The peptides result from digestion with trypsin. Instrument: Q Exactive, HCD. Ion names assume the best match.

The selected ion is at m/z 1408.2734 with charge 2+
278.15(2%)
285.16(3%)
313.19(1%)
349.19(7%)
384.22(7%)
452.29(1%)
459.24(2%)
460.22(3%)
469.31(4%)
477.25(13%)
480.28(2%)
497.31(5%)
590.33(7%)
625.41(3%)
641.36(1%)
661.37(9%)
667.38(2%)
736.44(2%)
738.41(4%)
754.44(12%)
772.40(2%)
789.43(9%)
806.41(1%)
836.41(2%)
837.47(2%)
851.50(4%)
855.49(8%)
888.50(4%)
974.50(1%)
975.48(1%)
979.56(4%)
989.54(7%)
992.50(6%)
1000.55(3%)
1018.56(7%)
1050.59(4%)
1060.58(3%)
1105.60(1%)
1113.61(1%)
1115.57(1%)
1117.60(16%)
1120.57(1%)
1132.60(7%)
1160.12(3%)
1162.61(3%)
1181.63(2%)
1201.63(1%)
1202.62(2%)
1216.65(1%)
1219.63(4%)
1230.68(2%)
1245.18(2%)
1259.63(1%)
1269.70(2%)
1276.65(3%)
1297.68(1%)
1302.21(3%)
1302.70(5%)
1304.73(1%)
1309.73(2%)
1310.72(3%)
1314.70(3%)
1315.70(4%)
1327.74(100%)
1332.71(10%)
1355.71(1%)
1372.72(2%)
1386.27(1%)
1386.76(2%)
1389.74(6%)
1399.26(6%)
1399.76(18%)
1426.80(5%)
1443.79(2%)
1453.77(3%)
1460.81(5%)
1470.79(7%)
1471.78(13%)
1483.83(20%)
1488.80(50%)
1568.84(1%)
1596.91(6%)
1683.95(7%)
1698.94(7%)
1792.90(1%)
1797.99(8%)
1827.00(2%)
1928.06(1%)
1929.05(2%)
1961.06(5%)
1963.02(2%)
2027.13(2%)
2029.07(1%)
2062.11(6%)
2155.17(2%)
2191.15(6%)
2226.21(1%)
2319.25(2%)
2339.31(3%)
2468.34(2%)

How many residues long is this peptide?
Peptide length = 27 residues.

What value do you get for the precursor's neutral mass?
M = (m/z − 1.00728) × 2 = 2814.532 Da.

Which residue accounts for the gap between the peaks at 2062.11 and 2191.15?
A difference of 129.04 is observed; it matches glutamate (E), residue mass 129.04.

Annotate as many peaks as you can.
278.15 = y2 +MK, 349.19 = y3 +A, 477.25 = y4 +Q, 590.33 = y5 +I, 661.37 = y6 +A, 789.43 = y7 +Q, 888.50 = y8 +V, 989.54 = y9 +T, 1060.58 = y10 +A, 1117.60 = y11 +G, 1230.68 = y12 +I, 1327.74 = y13 +P, 1426.80 = y14 +V, 1483.83 = y15 +G, 1596.91 = y16 +L, 1683.95 = y17 +S, 1797.99 = y18 +N, 1961.06 = y19 +Y, 2062.11 = y20 +T, 2191.15 = y21 +E, 2319.25 = y22 +K, 1160.12 = y22^2, 1216.65 = y23^2 +L, 1245.18 = y24^2 +G, 1302.21 = y25^2 +N, 384.22 = b4, 497.31 = b5 +L, 625.41 = b6 +K, 754.44 = b7 +E, 855.49 = b8 +T, 1018.56 = b9 +Y, 1132.60 = b10 +N, 1219.63 = b11 +S, 1332.71 = b12 +L, 1389.74 = b13 +G, 1488.80 = b14 +V, 1698.94 = b16 +PI, 1827.00 = b18 +GA, 1928.06 = b19 +T, 2027.13 = b20 +V, 2155.17 = b21 +Q, 2226.21 = b22 +A, 1113.61 = b22^2, 2339.31 = b23 +I, 1269.70 = b25^2 +QA, 459.24 = y4-H2O, 460.22 = y4-NH3, 772.40 = y7-NH3, 1309.73 = y13-H2O, 1310.72 = y13-NH3, 480.28 = b5-NH3, 736.44 = b7-H2O, 1000.55 = b9-H2O, 1115.57 = b10-NH3, 1201.63 = b11-H2O, 1202.62 = b11-NH3, 1314.70 = b12-H2O, 1315.70 = b12-NH3, 1372.72 = b13-NH3, 1470.79 = b14-H2O, 1471.78 = b14-NH3, 1568.84 = b15-NH3, 469.31 = a5, 1304.73 = a12, 1460.81 = a14, 1399.26 = prec-H2O^2, 1399.76 = prec-NH3^2, 285.16 = int(LNG), 313.19 = int(QAI), 1302.70 = y25^2+i, 1929.05 = b19+i

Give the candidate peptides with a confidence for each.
{"VLNGLKETYNSLGVPIGATVQAIQAMK": "firm, 99%"}

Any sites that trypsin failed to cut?
Yes, 1: after K6.

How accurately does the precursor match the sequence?
Error in ppm: +0.3 (calculated m/z 1408.2730).